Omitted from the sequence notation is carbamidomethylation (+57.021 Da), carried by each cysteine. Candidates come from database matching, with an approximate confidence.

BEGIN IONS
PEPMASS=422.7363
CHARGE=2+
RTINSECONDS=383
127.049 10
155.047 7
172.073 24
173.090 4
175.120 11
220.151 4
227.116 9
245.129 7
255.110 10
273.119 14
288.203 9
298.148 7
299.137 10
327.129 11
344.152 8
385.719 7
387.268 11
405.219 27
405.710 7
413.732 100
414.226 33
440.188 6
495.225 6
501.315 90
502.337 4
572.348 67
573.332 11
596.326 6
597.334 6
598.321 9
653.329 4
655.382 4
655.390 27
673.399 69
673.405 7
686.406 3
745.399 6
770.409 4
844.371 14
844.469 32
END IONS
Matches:
1. GNTANVIR 99%
Modifications: none
Molecular formula: C34H61N13O12
Theoretical neutral mass: 843.4563 Da
Bond coverage: 6 of 7
Measured neutral mass: 843.458 Da
Peak assignments: 155.047: b2-NH3+, 172.073: b2+, 173.090: int TA, 175.120: y1+, 245.129: a3+, 255.110: b3-H2O+, 273.119: b3+, 288.203: y2+, 327.129: b4-NH3+, 344.152: b4+, 385.719: y7-NH3++, 387.268: y3+, 413.732: precursor-H2O++, 414.226: precursor-NH3++, 440.188: b5-H2O+, 501.315: y4+, 572.348: y5+, 653.329: b7-NH3+, 655.390: y6-H2O+, 673.399: y6+, 770.409: y7-NH3+, 844.469: precursor+

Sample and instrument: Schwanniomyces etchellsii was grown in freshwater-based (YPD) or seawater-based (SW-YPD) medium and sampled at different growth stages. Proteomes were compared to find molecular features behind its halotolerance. Sample details: organism: Schwanniomyces etchellsii; strain: CECT 11406; material: yeast cells. Peptides were generated by digestion with trypsin. The mass spectrometer used for acquisition was TripleTOF 6600+.